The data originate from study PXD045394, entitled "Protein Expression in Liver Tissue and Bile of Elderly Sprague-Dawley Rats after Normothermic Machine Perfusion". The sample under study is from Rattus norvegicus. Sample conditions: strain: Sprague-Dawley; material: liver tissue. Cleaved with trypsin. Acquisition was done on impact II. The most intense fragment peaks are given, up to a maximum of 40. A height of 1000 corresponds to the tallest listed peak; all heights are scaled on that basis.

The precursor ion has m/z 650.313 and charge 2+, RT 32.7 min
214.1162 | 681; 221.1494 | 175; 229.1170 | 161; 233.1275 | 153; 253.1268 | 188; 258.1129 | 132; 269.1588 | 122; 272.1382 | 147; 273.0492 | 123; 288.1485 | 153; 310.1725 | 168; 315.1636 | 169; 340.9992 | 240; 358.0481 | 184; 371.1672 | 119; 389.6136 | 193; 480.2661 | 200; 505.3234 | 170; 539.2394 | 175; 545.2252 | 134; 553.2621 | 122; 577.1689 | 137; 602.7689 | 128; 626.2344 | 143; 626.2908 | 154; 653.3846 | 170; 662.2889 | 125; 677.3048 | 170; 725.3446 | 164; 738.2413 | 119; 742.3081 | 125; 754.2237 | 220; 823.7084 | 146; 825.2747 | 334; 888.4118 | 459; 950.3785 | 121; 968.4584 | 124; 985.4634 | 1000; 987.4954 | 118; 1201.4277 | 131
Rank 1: VNTPYVDNSYK 0.99
Modifications: none; Intensity explained: 33%; Bond coverage: 5 of 10; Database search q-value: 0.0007; Protein match: Serine beta-lactamase-like protein LACTB, mitochondrial (Lactb, D3ZFJ6); Location: 387-397; Organism: Rattus norvegicus; Observed mass: 1298.611 Da; Cleavage: one end was not made by the enzyme; Order not fixed by the main ion series: V1-N2, V6-S9, Y10-K11
Peak labels: 310.1725 y2 | 725.3446 y6 | 888.4118 y7 | 985.4634 y8 | 214.1162 b2 | 315.1636 b3